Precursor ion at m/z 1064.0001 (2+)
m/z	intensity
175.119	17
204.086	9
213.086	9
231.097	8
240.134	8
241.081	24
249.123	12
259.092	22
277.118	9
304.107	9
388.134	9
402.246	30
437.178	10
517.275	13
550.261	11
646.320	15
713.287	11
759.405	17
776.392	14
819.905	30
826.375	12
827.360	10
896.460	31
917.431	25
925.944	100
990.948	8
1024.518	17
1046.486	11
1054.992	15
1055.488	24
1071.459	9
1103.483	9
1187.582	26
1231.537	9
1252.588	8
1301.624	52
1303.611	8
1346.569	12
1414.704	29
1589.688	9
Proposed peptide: FEPDSHLNYQHLEDNIR
How sure: confident
Elemental formula: C93H135N27O31
Precursor error: +1.8 ppm
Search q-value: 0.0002
Observed mass: 2125.986 Da
Identified fragments:
175.119	17	y1
204.086	9	?
213.086	9	int. PD
231.097	8	?
240.134	8	?
241.081	24	?
249.123	12	a2
259.092	22	?
277.118	9	b2
304.107	9	?
388.134	9	?
402.246	30	y3
437.178	10	int. PDSH
517.275	13	y4
550.261	11	int. PDSHL
646.320	15	y5
713.287	11	b6
759.405	17	y6
776.392	14	y12(2+)
819.905	30	y13(2+)
826.375	12	b7
827.360	10	?
896.460	31	y7
917.431	25	y15-17(2+)
925.944	100	y15(2+)
990.948	8	?
1024.518	17	y8
1046.486	11	?
1054.992	15	precursor-18(2+)
1055.488	24	precursor-17(2+)
1071.459	9	?
1103.483	9	b9
1187.582	26	y9
1231.537	9	b10
1252.588	8	?
1301.624	52	y10
1303.611	8	?
1346.569	12	?
1414.704	29	y11
1589.688	9	?

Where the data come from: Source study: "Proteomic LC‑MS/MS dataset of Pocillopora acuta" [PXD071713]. The biological material was derived from Pocillopora acuta. Digestion protease: trypsin. Acquired on Q Exactive HF with HCD.